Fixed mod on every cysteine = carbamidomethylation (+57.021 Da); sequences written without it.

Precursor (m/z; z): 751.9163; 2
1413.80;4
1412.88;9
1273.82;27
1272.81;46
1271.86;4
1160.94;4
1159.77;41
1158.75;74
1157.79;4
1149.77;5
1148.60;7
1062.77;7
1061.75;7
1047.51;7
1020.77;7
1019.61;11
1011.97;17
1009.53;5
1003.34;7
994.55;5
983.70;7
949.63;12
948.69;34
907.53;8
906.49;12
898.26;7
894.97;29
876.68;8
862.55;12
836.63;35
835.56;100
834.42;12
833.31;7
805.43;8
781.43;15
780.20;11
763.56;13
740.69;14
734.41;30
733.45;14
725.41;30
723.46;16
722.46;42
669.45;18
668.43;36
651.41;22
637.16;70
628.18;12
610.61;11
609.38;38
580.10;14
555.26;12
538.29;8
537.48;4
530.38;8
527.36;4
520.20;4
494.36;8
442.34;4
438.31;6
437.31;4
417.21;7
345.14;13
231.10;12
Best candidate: TENPLILIDEVDK[+4.0251] [0.99]
Elemental formula: C66H107[2H]4N15O24 | Share of listed intensity explained: 69% | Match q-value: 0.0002 | Source protein: Lon protease homolog, mitochondrial (LONP1, P36776) | Measured neutral mass: 1501.818 Da | Order not shown by the fragments: T1-E2, E10-K13
Interpreted peaks:
b2 231.10
b3 345.14
b4 442.34
y4 494.36
a5 527.36
b5-NH3 538.29
b5 555.26
y10++ 580.10
y5 609.38
y11-H2O++ 628.18
y11++ 637.16
b6-NH3 651.41
b6 668.43
b6 M+1 669.45
y6 722.46
y6 M+1 723.46
b7-H2O 763.56
b7 781.43
y7 835.56
y7 M+1 836.63
b8-H2O 876.68
y8 948.69
y8 M+1 949.63
b9 1009.53
y9 1061.75
y10 1158.75
y10 M+1 1159.77
y11 1272.81
y11 M+1 1273.82

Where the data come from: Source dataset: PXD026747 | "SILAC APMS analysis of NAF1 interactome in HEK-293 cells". Organism(s): Homo sapiens. The sample: strain: Flp-In T-REx 293; material: cells; time: 3 h induction. Proteins were digested with trypsin. Instrument for these spectra: LTQ Orbitrap Elite. Fragments were measured at unit resolution, so match them within 0.5 m/z.